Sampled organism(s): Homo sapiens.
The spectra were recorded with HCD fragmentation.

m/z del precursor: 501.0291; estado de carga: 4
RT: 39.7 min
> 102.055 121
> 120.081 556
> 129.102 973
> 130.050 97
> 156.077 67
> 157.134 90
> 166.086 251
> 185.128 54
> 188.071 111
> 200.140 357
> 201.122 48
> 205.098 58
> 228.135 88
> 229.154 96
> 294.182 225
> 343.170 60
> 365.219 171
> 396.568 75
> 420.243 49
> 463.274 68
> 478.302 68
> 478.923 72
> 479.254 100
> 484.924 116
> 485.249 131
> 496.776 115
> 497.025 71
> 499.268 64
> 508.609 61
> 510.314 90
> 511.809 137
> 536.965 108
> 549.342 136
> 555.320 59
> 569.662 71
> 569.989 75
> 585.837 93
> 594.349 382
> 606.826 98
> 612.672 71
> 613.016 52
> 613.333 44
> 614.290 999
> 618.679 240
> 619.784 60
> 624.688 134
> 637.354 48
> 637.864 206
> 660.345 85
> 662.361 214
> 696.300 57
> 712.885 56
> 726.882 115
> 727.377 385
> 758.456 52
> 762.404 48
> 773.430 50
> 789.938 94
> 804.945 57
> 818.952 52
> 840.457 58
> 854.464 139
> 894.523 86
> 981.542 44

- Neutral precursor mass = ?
  2000.087 Da, i.e. (m/z − 1.00728) × 4.

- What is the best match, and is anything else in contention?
  [Acetyl]-SGRVGDLSPRQKEALAKF
P(correct): 99%
Other candidates: n/a

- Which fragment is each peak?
  b6 = 614.290 | F immonium = 120.081 | b7 = 727.377 | y10++ = 594.349 | AK internal = 200.140 | y1 = 166.086 | y2 = 294.182 | b12++ = 662.361 | y11++ = 637.864 | y3 = 365.219 | b16++ = 854.464 | y5 = 549.342 | y17+++ = 624.688 | a1 = 102.055 | b13+++ = 484.924 | b13++ = 726.882 | precursor-NH3++++ = 496.776 | b1 = 130.050 | y10-NH3++ = 585.837 | AL-CO internal = 157.134 | PRQK internal = 510.314 | y10+++ = 396.568 | b17+++ = 612.672 | precursor-NH3++++ 13C = 497.025 | y4 = 478.302 | y12+++ = 463.274 | b5 = 499.268 | b14+++ = 508.609 | b3 = 343.170 | AL internal = 185.128 | b14++ = 762.404 | LS internal = 201.122

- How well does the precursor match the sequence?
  +3.5 ppm, based on a calculated m/z of 501.0274.

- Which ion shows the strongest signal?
  m/z 614.290 is b6: the first 6 residues (SGRVGD), charge 1+.